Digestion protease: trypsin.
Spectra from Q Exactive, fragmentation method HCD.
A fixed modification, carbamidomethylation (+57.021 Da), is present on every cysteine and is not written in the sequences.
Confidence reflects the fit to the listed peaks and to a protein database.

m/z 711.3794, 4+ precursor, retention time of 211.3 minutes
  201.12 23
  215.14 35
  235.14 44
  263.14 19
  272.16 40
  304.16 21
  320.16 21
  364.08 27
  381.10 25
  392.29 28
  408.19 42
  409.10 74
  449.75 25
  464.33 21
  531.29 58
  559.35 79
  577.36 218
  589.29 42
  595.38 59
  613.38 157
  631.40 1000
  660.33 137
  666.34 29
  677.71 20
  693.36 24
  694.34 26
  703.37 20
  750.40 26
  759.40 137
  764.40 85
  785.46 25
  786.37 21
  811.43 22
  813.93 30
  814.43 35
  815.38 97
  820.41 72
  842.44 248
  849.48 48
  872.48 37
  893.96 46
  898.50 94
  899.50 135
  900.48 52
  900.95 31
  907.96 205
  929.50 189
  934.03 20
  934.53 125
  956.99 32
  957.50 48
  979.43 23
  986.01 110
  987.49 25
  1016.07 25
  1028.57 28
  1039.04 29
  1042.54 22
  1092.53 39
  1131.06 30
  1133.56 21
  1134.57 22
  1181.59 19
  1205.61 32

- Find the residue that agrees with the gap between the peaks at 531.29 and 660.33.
  Gap: 129.04 | Match: glutamate (E) | Residue mass: 129.04

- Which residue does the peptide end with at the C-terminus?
  Arginine (R).

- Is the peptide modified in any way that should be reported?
  Nope.

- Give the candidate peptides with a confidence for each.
  RDDGTLQPIHPTPVVGMVGLVENIER (confident, 99%)

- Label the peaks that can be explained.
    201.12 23 ?
  215.14 35 ?
  235.14 44 ?
  263.14 19 ?
  272.16 40 GTL internal
  304.16 21 y(2)
  320.16 21 ?
  364.08 27 ?
  381.10 25 ?
  392.29 28 ?
  408.19 42 ?
  409.10 74 ?
  449.75 25 ?
  464.33 21 ?
  531.29 58 y(4)
  559.35 79 ?
  577.36 218 ?
  589.29 42 ?
  595.38 59 ?
  613.38 157 ?
  631.40 1000 ?
  660.33 137 y(5)
  666.34 29 b(12)++
  677.71 20 ?
  693.36 24 ?
  694.34 26 ?
  703.37 20 ?
  750.40 26 ?
  759.40 137 y(6)
  764.40 85 b(14)++
  785.46 25 ?
  786.37 21 b(7)
  811.43 22 ?
  813.93 30 b(15)++
  814.43 35 b(15)++ isotope
  815.38 97 ?
  820.41 72 ?
  842.44 248 b(16)++
  849.48 48 ?
  872.48 37 y(7)
  893.96 46 ?
  898.50 94 ?
  899.50 135 ?
  900.48 52 ?
  900.95 31 ?
  907.96 205 b(17)++
  929.50 189 y(8)
  934.03 20 ?
  934.53 125 ?
  956.99 32 ?
  957.50 48 b(18)++
  979.43 23 ?
  986.01 110 b(19)++
  987.49 25 ?
  1016.07 25 ?
  1028.57 28 y(9)
  1039.04 29 ?
  1042.54 22 b(20)++
  1092.53 39 ?
  1131.06 30 ?
  1133.56 21 b(10)
  1134.57 22 b(10) isotope
  1181.59 19 ?
  1205.61 32 ?

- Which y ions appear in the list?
  y2, y4, y5, y6, y7, y8 and y9.

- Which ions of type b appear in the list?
  b7, b10, b12, b14, b15, b16, b17, b18, b19 and b20.

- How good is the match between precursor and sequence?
  The calculated m/z comes out at 711.3775, for an error of +2.7 ppm.